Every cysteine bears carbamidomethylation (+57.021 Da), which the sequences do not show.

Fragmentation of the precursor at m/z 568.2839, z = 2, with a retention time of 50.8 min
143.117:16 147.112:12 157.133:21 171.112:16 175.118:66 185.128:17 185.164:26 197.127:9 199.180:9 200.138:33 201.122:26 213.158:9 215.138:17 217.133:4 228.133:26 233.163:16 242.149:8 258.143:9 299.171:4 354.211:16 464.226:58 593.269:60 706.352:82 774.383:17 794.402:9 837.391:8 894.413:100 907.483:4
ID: AGLGMLEGMTR
Probability: 99%
Alternative assignments: none
Modified residues: none
Monoisotopic mass: 1134.5525 Da
Explained intensity: 63%
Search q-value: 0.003
Precursor neutral mass: 1134.553 Da
Residues whose order the peaks leave open: A1-L3, G8-T10
Interpreted peaks: y8 (894.413), y6 (706.352), y1 (175.118), y5 (593.269), y4 (464.226), int. GLG (228.133), int. GL-CO (143.117), int. GL (171.112), y7 (837.391), b3 (242.149), b4 (299.171)

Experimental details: Sample conditions: organism: Homo sapiens; material: dental calculus (ancient). Peptides were generated by digestion with trypsin. MS instrument: Q Exactive HF.